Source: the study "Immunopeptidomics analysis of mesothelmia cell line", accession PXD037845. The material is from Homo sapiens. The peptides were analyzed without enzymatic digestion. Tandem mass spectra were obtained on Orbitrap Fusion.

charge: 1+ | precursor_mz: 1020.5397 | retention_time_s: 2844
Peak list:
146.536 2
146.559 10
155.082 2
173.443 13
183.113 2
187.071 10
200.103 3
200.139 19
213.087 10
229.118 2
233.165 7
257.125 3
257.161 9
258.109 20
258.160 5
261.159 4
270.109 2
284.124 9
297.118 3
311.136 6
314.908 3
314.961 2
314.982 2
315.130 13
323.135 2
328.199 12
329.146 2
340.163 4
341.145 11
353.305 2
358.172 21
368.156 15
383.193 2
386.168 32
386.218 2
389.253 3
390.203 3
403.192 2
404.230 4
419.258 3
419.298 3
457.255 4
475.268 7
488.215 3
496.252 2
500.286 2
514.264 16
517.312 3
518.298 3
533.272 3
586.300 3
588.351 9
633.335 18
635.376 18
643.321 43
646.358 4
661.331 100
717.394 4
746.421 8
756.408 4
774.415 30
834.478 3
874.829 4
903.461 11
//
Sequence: GEAGAKFIEV
Confidence in the match: confident
Modified residues: none
Elemental formula: C46H73N11O15
Calculated mass: 1019.5288 Da
Precursor error: +3.6 ppm
Share of listed intensity explained: 74%
Cleavages seen: 8 of 9
Protein match: Patatin-like phospholipase domain-containing protein 2 (PNPLA2, Q96AD5)
Position in protein: 63-72
Species: Homo sapiens
Observed mass: 1019.532 Da
Order not fixed by the main ion series: G1-E2
Annotation:
b7: 661.331
b7-H2O: 643.321
b5: 386.168
b8: 774.415
a5: 358.172
b3: 258.109
internal-AK: 200.139
a7: 633.335
y5: 635.376
b6: 514.264
b5-H2O: 368.156
b4: 315.130
internal-AGAK: 328.199
b9: 903.461
b2: 187.071
internal-GAK: 257.161
a8: 746.421
internal-FI-CO: 233.165
b8-H2O: 756.408
internal-FI: 261.159
internal-GAKF: 404.230
internal-FIE: 390.203
internal-AGA: 200.103
y8: 834.478
internal-KFIE: 518.298
internal-KFI: 389.253
b6-H2O: 496.252
internal-EAGA: 329.146
y2-H2O: 229.118